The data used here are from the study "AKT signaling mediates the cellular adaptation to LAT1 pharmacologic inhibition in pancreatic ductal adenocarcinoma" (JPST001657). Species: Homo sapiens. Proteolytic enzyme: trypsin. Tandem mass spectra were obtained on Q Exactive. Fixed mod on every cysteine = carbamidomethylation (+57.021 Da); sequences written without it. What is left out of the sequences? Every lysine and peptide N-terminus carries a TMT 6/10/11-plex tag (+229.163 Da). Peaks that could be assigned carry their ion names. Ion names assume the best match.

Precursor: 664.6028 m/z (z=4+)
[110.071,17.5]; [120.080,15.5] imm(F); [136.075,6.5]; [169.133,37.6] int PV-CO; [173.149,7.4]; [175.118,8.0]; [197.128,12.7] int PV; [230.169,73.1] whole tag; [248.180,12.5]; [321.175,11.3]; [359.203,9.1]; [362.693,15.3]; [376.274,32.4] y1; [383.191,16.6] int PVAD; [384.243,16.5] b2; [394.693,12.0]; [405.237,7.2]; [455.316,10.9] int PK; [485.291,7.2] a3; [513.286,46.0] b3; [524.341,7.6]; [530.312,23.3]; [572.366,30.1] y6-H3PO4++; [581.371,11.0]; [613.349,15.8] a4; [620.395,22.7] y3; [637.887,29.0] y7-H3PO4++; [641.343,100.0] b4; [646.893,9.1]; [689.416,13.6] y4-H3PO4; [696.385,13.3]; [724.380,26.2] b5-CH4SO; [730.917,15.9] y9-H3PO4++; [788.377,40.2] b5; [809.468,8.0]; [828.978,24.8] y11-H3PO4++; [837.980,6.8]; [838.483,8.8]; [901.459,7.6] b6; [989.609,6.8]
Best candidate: PGEQM[+15.9949]IPVADMPKS[+79.9663]PFK, probability 99%
Molecular formula: C108[13C]12H195N23[15N]3O34PS2 | Mass error: -0.0 ppm | Protein: Lysine-specific demethylase RSBN1L (RSBN1L, Q6PCB5) | Organism: Homo sapiens | Order not shown by the fragments: P1-G2, P7-S14, P15-F16